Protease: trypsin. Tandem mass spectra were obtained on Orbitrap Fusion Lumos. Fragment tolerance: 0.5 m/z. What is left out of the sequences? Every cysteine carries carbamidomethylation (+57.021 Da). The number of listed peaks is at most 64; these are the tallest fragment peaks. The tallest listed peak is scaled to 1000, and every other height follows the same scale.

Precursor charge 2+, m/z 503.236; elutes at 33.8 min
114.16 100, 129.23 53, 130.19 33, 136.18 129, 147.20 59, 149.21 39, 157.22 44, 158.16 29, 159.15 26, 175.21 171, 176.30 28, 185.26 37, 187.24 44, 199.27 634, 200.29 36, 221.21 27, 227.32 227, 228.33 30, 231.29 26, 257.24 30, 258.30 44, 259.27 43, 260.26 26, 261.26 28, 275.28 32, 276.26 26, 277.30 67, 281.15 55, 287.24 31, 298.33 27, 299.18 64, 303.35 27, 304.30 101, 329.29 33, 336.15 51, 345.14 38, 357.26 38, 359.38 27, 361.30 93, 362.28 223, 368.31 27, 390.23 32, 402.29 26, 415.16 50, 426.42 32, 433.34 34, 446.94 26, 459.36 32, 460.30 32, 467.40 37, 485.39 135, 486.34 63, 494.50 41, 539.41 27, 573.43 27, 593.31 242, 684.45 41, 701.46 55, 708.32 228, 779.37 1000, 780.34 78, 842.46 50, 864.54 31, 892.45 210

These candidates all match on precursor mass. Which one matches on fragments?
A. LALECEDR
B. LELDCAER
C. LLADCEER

Answer: C (LLADCEER). Matched fragment ions of the b and y series: 6 for A, 4 for B and 12 for C.

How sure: 99%
Matched peaks:
175.21  y1
304.30  y2
433.34  y3
593.31  y4
708.32  y5
779.37  y6
390.23  y6^2
892.45  y7
227.32  b2
298.33  b3
573.43  b5
157.22  y1-18
287.24  y2-17
684.45  b6-18
199.27  a2
780.34  y6+i